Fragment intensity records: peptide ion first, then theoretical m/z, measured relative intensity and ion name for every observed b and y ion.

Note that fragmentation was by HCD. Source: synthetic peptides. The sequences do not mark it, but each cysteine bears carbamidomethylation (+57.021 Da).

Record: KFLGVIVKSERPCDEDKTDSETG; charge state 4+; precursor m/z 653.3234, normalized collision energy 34
177.0870:100 "y2+"
276.1707:14 "b2+"
389.2547:39 "b3+"
446.2762:7 "b4+"
545.3446:50 "b5+"
618.5988:4 "y16+++"
625.3207:11 "b16+++"
658.4286:39 "b6+"
689.3163:4 "y18+++"
737.3312:7 "y7+"
740.0439:4 "b19+++"
741.3463:7 "y20+++"
757.4971:11 "b7+"
779.0409:18 "y21+++"
819.8311:4 "y14++"
828.0637:11 "y22+++"
863.3470:29 "y15++"
927.3945:25 "y16++"
937.4775:11 "b16++"
976.9287:14 "y17++"
1033.4708:7 "y18++"
1111.5157:7 "y20++"

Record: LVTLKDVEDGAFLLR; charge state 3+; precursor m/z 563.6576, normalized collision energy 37
175.1190:39 "y1+"
213.1598:41 "b2+"
274.6814:5 "y4++"
288.2030:30 "y2+"
314.2074:11 "b3+"
401.2871:50 "y3+"
548.3555:84 "y4+"
619.3926:21 "y5+"
631.8406:52 "y11++"
670.4134:11 "b6+"
676.4141:100 "y6+"
688.3826:7 "y12++"
738.9065:13 "y13++"
769.4818:4 "b7+"
788.4407:3 "y14++"
791.4410:68 "y7+"
898.5244:1 "b8+"
920.4836:65 "y8+"
1019.5520:48 "y9+"
1070.5729:3 "b10+"
1134.5790:96 "y10+"
1262.6740:28 "y11+"
1375.7579:1 "y12+"

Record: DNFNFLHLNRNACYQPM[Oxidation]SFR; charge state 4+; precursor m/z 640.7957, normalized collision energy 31
175.1190:8 "y1+"
230.0771:37 "b2+"
322.1874:4 "y2+"
327.1574:46 "y5++"
377.1456:4 "b3+"
409.2194:14 "y3+"
556.2548:11 "y4+"
603.9473:7 "y14+++"
653.3076:100 "y5+"
690.6647:3 "y16+++"
723.3243:11 "y11++"
728.6790:9 "y17+++"
728.8577:4 "b12++"
777.7018:12 "y18+++"
780.3458:11 "y12++"
781.3661:11 "y6+"
808.8730:15 "b13++"
836.8878:14 "y13++"
890.4047:18 "b14++"
905.4172:15 "y14++"
954.4339:5 "b15++"
961.9592:11 "y15++"

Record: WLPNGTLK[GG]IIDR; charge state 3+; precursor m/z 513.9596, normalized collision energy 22
290.1459:1 "y2+"
300.1707:15 "b2+"
379.7296:2 "y5++"
403.2299:3 "y3+"
436.2716:1 "y6++"
516.3140:5 "y4+"
572.3276:1 "y9++"
620.8541:100 "y10++"
677.3961:4 "y11++"
758.4519:1 "y5+"

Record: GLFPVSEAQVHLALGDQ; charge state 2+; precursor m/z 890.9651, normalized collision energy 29
147.0764:22 "y1+"
171.1128:16 "b2+"
262.1034:12 "y2+"
318.1812:21 "b3+"
319.1248:17 "y3+"
415.2340:11 "b4+"
432.2089:22 "y4+"
503.2460:11 "y5+"
514.3024:5 "b5+"
583.3036:2 "b11++"
590.8015:2 "y11++"
601.3344:3 "b6+"
616.3301:6 "y6+"
634.3175:1 "y12++"
675.3643:2 "b13++"
730.3770:2 "b7+"
732.3781:100 "y14++"
753.3890:25 "y7+"
801.4141:2 "b8+"
805.9123:30 "y15++"
852.4574:9 "y8+"
929.4727:2 "b9+"
980.5160:8 "y9+"
1028.5411:2 "b10+"
1051.5531:16 "y10+"
1165.6000:2 "b11+"
1180.5957:12 "y11+"
1267.6277:44 "y12+"
1278.6841:3 "b12+"
1349.7212:10 "b13+"
1366.6962:12 "y13+"
1463.7489:54 "y14+"
1519.8268:1 "b15+"
1610.8173:2 "y15+"
1634.8536:2 "b16+"

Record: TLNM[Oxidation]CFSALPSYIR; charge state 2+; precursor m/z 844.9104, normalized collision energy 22
175.1190:6 "y1+"
215.1390:2 "b2+"
288.2030:5 "y2+"
329.1819:5 "b3+"
451.2664:2 "y3+"
476.2173:7 "b4+"
538.2984:2 "y4+"
635.3511:100 "y5+"
636.2480:3 "b5+"
680.8231:4 "y11++"
737.8445:43 "y12++"
748.4352:22 "y6+"
783.3164:5 "b6+"
794.3865:2 "y13++"
819.4723:12 "y7+"
870.3484:2 "b7+"
906.5043:23 "y8+"
941.3856:11 "b8+"
1053.5728:14 "y9+"
1054.4696:26 "b9+"
1213.6034:11 "y10+"
1360.6388:3 "y11+"
1474.6818:1 "y12+"